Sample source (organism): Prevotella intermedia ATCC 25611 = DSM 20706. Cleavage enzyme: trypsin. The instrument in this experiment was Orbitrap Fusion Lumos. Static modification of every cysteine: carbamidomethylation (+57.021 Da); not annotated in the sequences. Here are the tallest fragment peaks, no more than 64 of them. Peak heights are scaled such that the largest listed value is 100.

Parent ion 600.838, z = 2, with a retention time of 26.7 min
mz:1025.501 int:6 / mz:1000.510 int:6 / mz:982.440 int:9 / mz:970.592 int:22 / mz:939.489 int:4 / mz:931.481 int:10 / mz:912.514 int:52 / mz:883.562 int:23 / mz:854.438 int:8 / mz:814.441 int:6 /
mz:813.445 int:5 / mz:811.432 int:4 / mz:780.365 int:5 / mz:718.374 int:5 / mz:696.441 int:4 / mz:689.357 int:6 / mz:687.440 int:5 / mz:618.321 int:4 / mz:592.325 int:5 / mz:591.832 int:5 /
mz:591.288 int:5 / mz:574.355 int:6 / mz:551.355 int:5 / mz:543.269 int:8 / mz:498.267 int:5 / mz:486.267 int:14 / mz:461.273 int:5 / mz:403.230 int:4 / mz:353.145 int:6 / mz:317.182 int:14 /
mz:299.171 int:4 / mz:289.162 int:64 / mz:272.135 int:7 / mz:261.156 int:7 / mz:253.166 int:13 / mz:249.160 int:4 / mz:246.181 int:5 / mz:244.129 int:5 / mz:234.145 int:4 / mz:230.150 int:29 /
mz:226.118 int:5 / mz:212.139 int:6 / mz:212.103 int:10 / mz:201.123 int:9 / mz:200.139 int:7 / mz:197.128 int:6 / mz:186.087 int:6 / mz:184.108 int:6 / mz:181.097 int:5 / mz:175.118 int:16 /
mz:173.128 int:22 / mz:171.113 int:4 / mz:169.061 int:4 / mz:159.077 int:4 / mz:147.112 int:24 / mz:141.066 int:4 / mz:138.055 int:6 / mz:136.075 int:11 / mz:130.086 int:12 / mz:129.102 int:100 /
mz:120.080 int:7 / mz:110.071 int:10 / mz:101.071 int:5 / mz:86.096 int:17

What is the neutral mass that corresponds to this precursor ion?
1199.661 Da, where the mass equals 2 times (m/z − 1.00728).

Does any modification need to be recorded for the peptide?
No, nothing to report.

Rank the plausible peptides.
LRELAITDNR
Estimated confidence: firm
Alternative assignments: none

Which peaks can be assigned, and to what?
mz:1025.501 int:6 [?] / mz:1000.510 int:6 [?] / mz:982.440 int:9 [?] / mz:970.592 int:22 [?] / mz:939.489 int:4 [?] / mz:931.481 int:10 [y8] / mz:912.514 int:52 [b8] / mz:883.562 int:23 [?] / mz:854.438 int:8 [?] / mz:814.441 int:6 [?] /
mz:813.445 int:5 [?] / mz:811.432 int:4 [?] / mz:780.365 int:5 [?] / mz:718.374 int:5 [?] / mz:696.441 int:4 [b6] / mz:689.357 int:6 [y6] / mz:687.440 int:5 [?] / mz:618.321 int:4 [y5] / mz:592.325 int:5 [parent-NH3++] / mz:591.832 int:5 [parent-H2O++] /
mz:591.288 int:5 [?] / mz:574.355 int:6 [?] / mz:551.355 int:5 [?] / mz:543.269 int:8 [?] / mz:498.267 int:5 [?] / mz:486.267 int:14 [?] / mz:461.273 int:5 [?] / mz:403.230 int:4 [?] / mz:353.145 int:6 [?] / mz:317.182 int:14 [?] /
mz:299.171 int:4 [?] / mz:289.162 int:64 [y2] / mz:272.135 int:7 [y2-NH3] / mz:261.156 int:7 [?] / mz:253.166 int:13 [b2-NH3] / mz:249.160 int:4 [?] / mz:246.181 int:5 [?] / mz:244.129 int:5 [?] / mz:234.145 int:4 [?] / mz:230.150 int:29 [?] /
mz:226.118 int:5 [?] / mz:212.139 int:6 [?] / mz:212.103 int:10 [?] / mz:201.123 int:9 [?] / mz:200.139 int:7 [?] / mz:197.128 int:6 [?] / mz:186.087 int:6 [?] / mz:184.108 int:6 [?] / mz:181.097 int:5 [?] / mz:175.118 int:16 [y1] /
mz:173.128 int:22 [?] / mz:171.113 int:4 [?] / mz:169.061 int:4 [?] / mz:159.077 int:4 [?] / mz:147.112 int:24 [?] / mz:141.066 int:4 [?] / mz:138.055 int:6 [?] / mz:136.075 int:11 [?] / mz:130.086 int:12 [?] / mz:129.102 int:100 [?] /
mz:120.080 int:7 [?] / mz:110.071 int:10 [?] / mz:101.071 int:5 [?] / mz:86.096 int:17 [L/I immonium]

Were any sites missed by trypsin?
After R2; 1 in total.